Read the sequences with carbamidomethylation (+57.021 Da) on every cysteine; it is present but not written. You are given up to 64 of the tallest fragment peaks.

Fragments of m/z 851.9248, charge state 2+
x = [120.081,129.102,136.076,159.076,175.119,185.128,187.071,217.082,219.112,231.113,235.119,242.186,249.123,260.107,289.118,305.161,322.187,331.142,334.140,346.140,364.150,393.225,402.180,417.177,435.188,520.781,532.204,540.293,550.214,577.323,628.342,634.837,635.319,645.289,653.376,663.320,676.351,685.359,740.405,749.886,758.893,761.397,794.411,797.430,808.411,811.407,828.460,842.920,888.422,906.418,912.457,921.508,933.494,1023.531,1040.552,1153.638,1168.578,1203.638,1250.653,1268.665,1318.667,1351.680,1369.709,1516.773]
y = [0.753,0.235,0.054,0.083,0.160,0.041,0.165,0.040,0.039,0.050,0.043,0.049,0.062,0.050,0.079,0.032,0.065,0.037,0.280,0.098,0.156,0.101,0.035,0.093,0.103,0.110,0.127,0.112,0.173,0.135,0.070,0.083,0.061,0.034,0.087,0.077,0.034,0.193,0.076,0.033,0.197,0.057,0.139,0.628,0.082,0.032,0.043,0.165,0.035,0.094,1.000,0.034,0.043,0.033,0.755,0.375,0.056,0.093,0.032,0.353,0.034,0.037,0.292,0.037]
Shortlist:
1. DAFTDLKN[+0.9840]GSLFAFR	very strong
Theoretical neutral mass: 1701.8362 Da; Intensity explained: 85%; Bond coverage: 14 of 14; Organism: Homo sapiens; Stretches of unproven order: none
Matched peaks: 120.081 is immonium F | 159.076 is a2 | 175.119 is y1 | 187.071 is b2 | 217.082 is int TD | 219.112 is int AF | 231.113 is int FT-H2O | 242.186 is int LK | 249.123 is int FT | 305.161 is y2-NH3 | 322.187 is y2 | 334.140 is b3 | 346.140 is int FTD-H2O | 364.150 is int FTD | 393.225 is y3 | 417.177 is b4-H2O | 435.188 is b4 | 520.781 is y9^2+ | 532.204 is b5-H2O | 540.293 is y4 | 550.214 is b5 | 577.323 is y10^2+ | 634.837 is y11^2+ | 645.289 is b6-H2O | 653.376 is y5 | 676.351 is y12-H2O^2+ | 685.359 is y12^2+ | 740.405 is y6 | 749.886 is y13-H2O^2+ | 758.893 is y13^2+ | 794.411 is y14^2+ | 797.430 is y7 | 842.920 is parent-H2O^2+ | 906.418 is b8 | 912.457 is y8 | 1023.531 is y9-NH3 | 1040.552 is y9 | 1153.638 is y10 | 1250.653 is y11-H2O | 1268.665 is y11 | 1369.709 is y12 | 1516.773 is y13

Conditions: In terms of species, the sample is from Homo sapiens. The sample: material: lung tissue; clinical group: lung adenocarcinoma tumor; method: nanoLC-MS/MS, Q Exactive Plus, data-dependent, label-free. For these spectra the fragmentation method was HCD.